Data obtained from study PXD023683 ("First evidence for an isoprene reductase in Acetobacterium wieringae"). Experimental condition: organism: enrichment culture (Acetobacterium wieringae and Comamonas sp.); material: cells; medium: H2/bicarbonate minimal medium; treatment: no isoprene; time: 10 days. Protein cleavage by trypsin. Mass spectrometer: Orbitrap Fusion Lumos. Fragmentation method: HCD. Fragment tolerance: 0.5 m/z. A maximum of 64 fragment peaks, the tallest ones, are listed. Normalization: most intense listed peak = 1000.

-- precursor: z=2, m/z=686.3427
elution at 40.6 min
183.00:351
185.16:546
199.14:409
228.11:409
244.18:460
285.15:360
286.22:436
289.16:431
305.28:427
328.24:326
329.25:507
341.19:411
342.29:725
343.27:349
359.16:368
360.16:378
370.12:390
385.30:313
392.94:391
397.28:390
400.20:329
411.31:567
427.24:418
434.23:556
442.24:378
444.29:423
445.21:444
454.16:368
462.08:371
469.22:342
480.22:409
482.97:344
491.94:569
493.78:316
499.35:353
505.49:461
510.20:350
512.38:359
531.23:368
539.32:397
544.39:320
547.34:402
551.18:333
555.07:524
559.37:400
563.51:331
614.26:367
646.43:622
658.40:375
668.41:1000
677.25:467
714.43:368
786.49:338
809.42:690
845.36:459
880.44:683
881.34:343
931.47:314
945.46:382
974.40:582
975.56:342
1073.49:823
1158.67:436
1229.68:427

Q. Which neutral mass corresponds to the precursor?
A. Take the m/z, subtract 1.00728, multiply what remains by 2, and you get 1370.671 Da.

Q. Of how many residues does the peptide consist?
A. Peptide length = 12 residues.

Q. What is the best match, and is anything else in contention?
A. (+43.01)-VADYAYVLETGK
Reliability: fairly high, 85%

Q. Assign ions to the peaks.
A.
ion	m/z
y3	305.28
b3	329.25
y4	434.23
y5	547.34
y6	646.43
precursor-H2O++	677.25
y7	809.42
y8	880.44
y8 13C	881.34
y10	1158.67
y11	1229.68

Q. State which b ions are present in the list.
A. b3.

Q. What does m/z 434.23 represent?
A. The peak at m/z 434.23 is y4: the last 4 residues (ETGK), charge 1+.

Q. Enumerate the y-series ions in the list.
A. y3, y4, y5, y6, y7, y8, y10 and y11.